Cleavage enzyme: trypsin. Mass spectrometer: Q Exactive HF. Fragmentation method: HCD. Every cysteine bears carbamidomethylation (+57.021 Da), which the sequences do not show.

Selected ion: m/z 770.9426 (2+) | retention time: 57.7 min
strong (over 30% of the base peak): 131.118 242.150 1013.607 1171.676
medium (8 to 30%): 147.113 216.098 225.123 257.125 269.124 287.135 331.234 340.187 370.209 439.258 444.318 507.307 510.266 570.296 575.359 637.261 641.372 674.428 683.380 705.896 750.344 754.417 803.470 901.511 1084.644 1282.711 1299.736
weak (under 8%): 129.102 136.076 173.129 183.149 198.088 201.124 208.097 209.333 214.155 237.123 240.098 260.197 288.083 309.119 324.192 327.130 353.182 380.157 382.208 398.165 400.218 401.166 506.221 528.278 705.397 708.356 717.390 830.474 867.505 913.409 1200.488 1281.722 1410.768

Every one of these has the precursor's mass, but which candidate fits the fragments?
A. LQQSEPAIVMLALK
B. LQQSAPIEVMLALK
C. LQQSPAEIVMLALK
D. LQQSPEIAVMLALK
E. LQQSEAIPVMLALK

(B)

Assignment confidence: 0.99
Peak labels: 129.10 -> y1-H2O, 147.11 -> y1, 198.09 -> int. QS-H2O, 214.16 -> a2, 216.10 -> int. QS, 225.12 -> b2-NH3, 242.15 -> b2, 257.13 -> int. QQ, 260.20 -> y2, 269.12 -> int. QSA-H2O, 287.14 -> int. QSA, 331.23 -> y3, 340.19 -> int. PIE, 353.18 -> b3-NH3, 370.21 -> b3, 439.26 -> int. PIEV, 444.32 -> y4, 507.31 -> y9++, 510.27 -> b5-H2O, 528.28 -> b5, 570.30 -> int. PIEVM, 575.36 -> y5, 641.37 -> y12-H2O++, 674.43 -> y6, 683.38 -> int. PIEVML, 705.40 -> y13-H2O++, 705.90 -> y13-H2O++ iso1, 803.47 -> y7, 1013.61 -> y9, 1084.64 -> y10, 1171.68 -> y11, 1281.72 -> y12-H2O, 1282.71 -> y12-NH3, 1299.74 -> y12, 1410.77 -> y13-NH3